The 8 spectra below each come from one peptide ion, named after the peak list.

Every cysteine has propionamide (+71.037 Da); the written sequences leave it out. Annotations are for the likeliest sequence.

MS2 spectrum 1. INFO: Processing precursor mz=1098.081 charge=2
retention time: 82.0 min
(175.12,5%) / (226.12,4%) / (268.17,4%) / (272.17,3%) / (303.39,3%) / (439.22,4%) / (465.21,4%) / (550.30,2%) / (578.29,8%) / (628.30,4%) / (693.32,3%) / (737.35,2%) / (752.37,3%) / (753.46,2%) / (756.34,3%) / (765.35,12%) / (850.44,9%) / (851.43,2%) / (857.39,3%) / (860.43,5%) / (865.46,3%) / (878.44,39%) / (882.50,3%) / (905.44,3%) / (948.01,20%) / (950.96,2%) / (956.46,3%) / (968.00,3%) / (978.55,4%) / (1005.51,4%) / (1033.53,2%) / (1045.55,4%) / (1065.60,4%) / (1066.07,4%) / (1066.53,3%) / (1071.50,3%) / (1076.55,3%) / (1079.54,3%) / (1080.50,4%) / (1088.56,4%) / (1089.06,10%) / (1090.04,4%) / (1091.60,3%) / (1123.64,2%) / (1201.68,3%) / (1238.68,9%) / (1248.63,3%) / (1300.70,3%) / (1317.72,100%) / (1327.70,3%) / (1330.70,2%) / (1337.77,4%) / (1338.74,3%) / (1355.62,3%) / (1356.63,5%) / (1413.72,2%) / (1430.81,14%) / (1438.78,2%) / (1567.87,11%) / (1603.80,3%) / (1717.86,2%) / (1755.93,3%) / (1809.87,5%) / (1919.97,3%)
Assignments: 1317.72: y11 | 878.44: b8 | 948.01: y16^2 | 1430.81: y12 | 765.35: b7 | 1567.87: y13 | 1089.06: precursor-H2O^2 | 850.44: a8 | 578.29: internal PTEHI | 175.12: y1 | 860.43: b8-H2O | 465.21: internal PTEH | 628.30: b6 | 978.55: y8 | 1005.51: y17^2 | 865.46: y7 | 1300.70: y11-NH3 | 1919.97: b17 | 752.37: y6 | 737.35: a7 | 1330.70: b12
Peptide: GKDPTEHIPEIILNNFTTR
Match confidence: high, 99%

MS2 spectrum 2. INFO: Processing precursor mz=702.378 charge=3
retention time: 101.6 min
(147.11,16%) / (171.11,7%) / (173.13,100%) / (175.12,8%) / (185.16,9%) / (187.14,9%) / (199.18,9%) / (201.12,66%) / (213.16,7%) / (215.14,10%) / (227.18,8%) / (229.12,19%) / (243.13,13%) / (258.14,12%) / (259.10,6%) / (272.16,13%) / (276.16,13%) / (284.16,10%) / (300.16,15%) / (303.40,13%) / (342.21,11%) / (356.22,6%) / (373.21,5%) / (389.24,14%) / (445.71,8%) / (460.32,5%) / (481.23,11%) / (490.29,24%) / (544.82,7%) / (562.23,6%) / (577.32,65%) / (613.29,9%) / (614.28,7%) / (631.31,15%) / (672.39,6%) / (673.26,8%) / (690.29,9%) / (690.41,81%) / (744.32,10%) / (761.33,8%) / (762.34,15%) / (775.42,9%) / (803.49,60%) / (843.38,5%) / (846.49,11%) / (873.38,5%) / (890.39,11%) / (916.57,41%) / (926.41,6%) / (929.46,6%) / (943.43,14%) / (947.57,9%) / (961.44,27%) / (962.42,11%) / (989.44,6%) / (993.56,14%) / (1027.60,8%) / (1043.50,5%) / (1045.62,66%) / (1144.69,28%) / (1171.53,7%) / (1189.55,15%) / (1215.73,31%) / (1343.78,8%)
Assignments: 173.13: a2 | 690.41: y6 | 201.12: b2 | 1045.62: y9 | 577.32: y5 | 803.49: y7 | 916.57: y8 | 1215.73: y11 | 1144.69: y10 | 961.44: b10 | 490.29: y4 | 229.12: internal VE | 147.11: y1 | 762.34: b8 | 1189.55: b12 | 631.31: b7 | 300.16: internal AVE | 943.43: b10-H2O | 389.24: y3 | 272.16: b3 | 243.13: internal EL | 276.16: y2 | 258.14: y2-H2O | 342.21: internal VEL | 215.14: internal TL | 613.29: b7-H2O | 187.14: internal TL-CO | 199.18: internal LL-CO | 1027.60: y9-H2O | 227.18: internal LL | 1343.78: y12 | 1171.53: b12-H2O | 171.11: internal VA | 614.28: b7-NH3 | 672.39: y12^2 | 259.10: internal SGN | 356.22: internal ELL | 373.21: b4 | 873.38: b9-NH3
Peptide: TVATSGNMQAVELLLSTLEK
Match confidence: high, 99%

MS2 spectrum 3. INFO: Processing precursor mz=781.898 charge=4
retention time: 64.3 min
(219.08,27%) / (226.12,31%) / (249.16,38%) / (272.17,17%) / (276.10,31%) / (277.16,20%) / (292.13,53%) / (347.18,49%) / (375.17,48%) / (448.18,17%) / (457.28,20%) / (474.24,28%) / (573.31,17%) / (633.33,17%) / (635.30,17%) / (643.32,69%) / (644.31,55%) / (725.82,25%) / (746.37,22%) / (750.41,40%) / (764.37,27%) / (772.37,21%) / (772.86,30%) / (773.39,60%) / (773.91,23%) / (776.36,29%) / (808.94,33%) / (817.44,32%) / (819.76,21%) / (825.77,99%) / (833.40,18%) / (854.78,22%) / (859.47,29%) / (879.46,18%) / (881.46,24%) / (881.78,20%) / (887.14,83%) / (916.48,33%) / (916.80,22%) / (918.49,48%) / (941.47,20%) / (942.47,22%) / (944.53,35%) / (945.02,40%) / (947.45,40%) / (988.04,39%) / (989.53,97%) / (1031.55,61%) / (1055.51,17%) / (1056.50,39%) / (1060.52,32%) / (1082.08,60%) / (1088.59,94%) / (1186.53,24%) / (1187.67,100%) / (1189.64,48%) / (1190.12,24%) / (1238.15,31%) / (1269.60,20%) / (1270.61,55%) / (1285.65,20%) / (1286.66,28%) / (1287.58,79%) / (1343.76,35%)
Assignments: 825.77: y23^3 | 887.14: y25^3 | 1031.55: y19^2 | 1082.08: y20^2 | 292.13: b3 | 1189.64: y22^2 | 988.04: y18^2 | 944.53: y17^2 | 808.94: y14^2 | 1238.15: y23^2 | 859.47: y15^2 | 854.78: y24^3 | 879.46: y16-NH3^2 | 272.17: y2 | 448.18: b5-H2O | 573.31: y15^3
Peptide: SGFSSPSPSQTSSLGTAFTQHHRPVITGPR
Match confidence: fairly high, 90%

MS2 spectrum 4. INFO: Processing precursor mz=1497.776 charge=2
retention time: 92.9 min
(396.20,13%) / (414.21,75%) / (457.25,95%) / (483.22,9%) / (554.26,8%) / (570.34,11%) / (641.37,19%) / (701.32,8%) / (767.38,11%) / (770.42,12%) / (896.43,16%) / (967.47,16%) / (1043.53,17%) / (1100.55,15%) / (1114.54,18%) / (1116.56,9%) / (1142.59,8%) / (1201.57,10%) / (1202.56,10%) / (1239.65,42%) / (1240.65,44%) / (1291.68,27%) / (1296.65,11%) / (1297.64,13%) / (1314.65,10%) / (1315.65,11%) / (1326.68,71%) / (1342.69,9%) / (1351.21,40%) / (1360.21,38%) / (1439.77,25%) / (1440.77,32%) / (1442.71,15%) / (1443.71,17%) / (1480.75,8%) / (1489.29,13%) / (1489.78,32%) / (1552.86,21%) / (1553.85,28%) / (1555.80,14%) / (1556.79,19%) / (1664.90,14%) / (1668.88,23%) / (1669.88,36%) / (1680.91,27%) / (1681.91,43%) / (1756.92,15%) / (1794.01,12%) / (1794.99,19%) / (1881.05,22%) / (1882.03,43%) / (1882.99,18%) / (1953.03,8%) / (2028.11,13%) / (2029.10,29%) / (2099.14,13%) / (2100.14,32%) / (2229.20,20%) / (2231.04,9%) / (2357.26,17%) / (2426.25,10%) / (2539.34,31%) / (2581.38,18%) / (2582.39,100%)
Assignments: 457.25: y4 | 414.21: b3 | 1326.68: y12 | 1240.65: y11 iso1 | 1681.91: y15 iso1 | 1239.65: y11 | 1669.88: b14 iso1 | 2100.14: y19 iso1 | 1440.77: y13 iso1 | 2029.10: y18 iso1 | 1553.85: y14 iso1 | 1680.91: y15 | 1439.77: y13 | 1668.88: b14 | 1552.86: y14 | 1556.79: b13 iso1 | 641.37: y6 | 1114.54: b9 | 1043.53: y9 | 1443.71: b12 iso1 | 896.43: b7 | 967.47: b8 | 1442.71: b12 | 1555.80: b13 | 396.20: b3-H2O | 2099.14: y19 | 2028.11: y18 | 1297.64: b11-H2O iso1 | 1794.01: y16 | 770.42: y7 | 1315.65: b11 iso1 | 570.34: y5 | 767.38: b6 | 1296.65: b11-H2O | 1314.65: b11 | 1202.56: b10 iso1 | 1201.57: b10 | 483.22: internal PQQE | 701.32: internal PQQEAF | 554.26: internal PQQEA | 1142.59: y10
Peptide: YIHPQQEAFSIQLISPVSWEAIPNAR
Match confidence: high, 99%

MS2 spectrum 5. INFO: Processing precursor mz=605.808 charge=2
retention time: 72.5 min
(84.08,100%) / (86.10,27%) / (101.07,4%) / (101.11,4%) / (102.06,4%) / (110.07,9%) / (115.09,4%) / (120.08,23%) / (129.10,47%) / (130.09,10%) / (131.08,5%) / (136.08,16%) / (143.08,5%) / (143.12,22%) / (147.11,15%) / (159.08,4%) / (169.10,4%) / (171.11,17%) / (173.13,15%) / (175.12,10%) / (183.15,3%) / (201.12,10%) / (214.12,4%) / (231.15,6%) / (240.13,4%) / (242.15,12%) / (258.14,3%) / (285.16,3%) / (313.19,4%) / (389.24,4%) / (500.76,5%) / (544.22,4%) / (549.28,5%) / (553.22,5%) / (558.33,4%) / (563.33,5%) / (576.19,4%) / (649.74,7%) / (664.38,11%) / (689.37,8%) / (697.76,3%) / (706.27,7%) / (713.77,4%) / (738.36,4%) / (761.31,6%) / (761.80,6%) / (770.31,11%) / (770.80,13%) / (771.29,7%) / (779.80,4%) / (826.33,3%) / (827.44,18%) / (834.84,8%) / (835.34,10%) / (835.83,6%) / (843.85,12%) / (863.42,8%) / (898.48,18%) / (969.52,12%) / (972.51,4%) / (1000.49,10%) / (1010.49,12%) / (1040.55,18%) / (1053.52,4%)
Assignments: 86.10: immonium L/I | 120.08: immonium F | 173.13: a2 | 1010.49: y8 | 175.12: y1 | 201.12: b2 | 863.42: y7 | 689.37: y6 | 558.33: y5 | 101.07: immonium Q
Peptide: TVFCMQLAAR
Match confidence: high, 99%

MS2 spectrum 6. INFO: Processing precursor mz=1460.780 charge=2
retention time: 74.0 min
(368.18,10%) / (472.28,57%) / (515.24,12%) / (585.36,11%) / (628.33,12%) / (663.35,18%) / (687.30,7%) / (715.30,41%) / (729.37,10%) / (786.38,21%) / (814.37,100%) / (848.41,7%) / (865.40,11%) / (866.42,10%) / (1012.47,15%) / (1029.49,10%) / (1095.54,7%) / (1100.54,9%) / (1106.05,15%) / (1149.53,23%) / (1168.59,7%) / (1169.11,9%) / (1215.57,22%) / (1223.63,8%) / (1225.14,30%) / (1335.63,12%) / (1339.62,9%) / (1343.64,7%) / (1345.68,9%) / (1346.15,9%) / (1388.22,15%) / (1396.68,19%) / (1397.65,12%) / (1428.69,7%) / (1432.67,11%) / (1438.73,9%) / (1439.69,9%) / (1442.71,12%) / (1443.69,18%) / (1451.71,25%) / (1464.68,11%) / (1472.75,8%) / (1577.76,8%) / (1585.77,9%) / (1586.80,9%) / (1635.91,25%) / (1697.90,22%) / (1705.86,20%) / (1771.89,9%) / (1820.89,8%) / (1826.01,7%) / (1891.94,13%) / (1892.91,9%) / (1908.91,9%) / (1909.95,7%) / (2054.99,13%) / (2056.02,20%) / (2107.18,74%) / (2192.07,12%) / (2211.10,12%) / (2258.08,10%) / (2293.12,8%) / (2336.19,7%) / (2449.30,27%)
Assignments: 814.37: b7 | 2107.18: y19 | 472.28: y4 | 715.30: b6 | 1225.14: b22^2 | 2449.30: b22 | 1697.90: y15 | 786.38: a7 | 585.36: y5 | 1472.75: y13 | 1223.63: b11 | 1168.59: b21^2 | 1826.01: y16 | 2336.19: b21 | 1095.54: b10 | 687.30: a6
Peptide: GYEEVHVPALKPKPFGSEEQLLPVEK
Match confidence: fairly high, 90%

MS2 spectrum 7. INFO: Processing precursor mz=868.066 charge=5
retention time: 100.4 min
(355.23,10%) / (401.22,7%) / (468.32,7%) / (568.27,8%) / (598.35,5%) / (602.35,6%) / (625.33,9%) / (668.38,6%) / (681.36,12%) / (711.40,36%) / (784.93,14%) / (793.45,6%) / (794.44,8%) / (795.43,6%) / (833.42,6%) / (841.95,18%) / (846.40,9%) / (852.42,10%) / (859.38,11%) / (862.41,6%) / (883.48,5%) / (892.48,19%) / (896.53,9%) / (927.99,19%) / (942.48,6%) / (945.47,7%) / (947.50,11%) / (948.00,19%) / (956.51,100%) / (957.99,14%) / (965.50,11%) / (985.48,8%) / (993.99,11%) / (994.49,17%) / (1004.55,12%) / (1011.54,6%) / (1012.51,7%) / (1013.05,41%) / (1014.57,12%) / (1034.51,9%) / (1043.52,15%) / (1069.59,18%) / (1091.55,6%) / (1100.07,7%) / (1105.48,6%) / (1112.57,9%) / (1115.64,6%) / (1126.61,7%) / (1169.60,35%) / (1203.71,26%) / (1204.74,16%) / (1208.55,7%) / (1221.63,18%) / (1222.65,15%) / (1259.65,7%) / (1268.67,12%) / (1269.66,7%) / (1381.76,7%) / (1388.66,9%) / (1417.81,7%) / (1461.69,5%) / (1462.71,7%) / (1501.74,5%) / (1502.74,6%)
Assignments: 956.51: y18^2 | 1013.05: y19^2 | 711.40: y13^2 | 892.48: y16^2 | 948.00: y18-NH3^2 | 927.99: y17^2 | 1069.59: y20^2 | 841.95: y15^2 | 994.49: b18^2 iso1 | 1043.52: b19^2 | 784.93: y14^2 | 1004.55: y19-NH3^2 | 1268.67: b24-NH3^2 | 681.36: b6-NH3 | 947.50: y18-H2O^2 | 993.99: b18^2 | 355.23: internal QLL | 896.53: y8 | 1034.51: b19-H2O^2 | 985.48: b18-NH3^2 | 794.44: b7-NH3 | 568.27: b5-NH3 | 1100.07: b20^2 | 1011.54: b9 | 793.45: b7-H2O | 1091.55: b20-NH3^2 | 598.35: y11^2 | 1461.69: b13 | 883.48: y16-H2O^2
Peptide: QTINQLLAEMDGFKPNEGVIIIGATNFPEALDNALIRPGR
Match confidence: fairly high, 90%

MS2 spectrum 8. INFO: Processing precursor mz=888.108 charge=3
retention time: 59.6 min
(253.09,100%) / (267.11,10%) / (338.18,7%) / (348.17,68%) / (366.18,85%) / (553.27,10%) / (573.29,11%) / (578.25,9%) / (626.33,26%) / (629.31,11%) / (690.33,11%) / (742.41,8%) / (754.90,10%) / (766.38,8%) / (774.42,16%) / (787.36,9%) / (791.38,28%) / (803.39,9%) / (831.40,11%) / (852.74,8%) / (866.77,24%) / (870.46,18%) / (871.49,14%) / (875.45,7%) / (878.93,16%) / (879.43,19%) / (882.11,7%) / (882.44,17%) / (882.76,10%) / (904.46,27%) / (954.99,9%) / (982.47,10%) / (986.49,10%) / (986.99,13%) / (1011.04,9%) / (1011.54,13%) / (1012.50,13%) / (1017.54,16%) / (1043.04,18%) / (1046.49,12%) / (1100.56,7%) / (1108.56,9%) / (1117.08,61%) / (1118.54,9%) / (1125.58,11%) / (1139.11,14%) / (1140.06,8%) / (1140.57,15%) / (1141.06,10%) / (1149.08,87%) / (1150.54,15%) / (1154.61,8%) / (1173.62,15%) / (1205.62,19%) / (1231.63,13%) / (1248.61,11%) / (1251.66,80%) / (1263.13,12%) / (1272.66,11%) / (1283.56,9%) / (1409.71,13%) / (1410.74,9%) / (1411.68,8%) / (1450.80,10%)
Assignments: 253.09: b2 | 1149.08: y21^2 | 366.18: b3 | 1251.66: y11 | 348.17: b3-H2O | 1117.08: y21-CH4SO^2 | 791.38: y7 | 904.46: y8 | 626.33: y11^2 | 866.77: precursor-CH4SO^3 | 1205.62: y22^2 | 1043.04: y19^2 | 882.44: precursor-NH3^3 | 1017.54: y9 | 1173.62: y22-CH4SO^2 | 1140.57: y21-NH3^2 | 986.99: b18^2 | 1263.13: y23^2 | 690.33: y6 | 831.40: b8-H2O | 553.27: y5 | 986.49: y18^2 | 1450.80: y13 | 578.25: b5 | 1283.56: b12 | 1411.68: b13 | 1140.06: y21-H2O^2 | 1154.61: y10 | 766.38: y21^3 | 882.11: precursor-H2O^3 | 338.18: a3 | 1100.56: y20^2
Peptide: HDIPDLGTM(ox)SEAKPHLITHGFSSR
Match confidence: high, 99%

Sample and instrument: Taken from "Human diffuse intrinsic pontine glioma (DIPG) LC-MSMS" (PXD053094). The sample was sourced from Homo sapiens. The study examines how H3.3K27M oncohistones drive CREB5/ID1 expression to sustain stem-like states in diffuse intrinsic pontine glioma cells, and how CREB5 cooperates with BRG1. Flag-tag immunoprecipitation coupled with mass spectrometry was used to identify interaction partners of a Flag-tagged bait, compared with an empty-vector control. Digestion was done with trypsin. Recorded with HCD fragmentation (instrument: Q Exactive HF).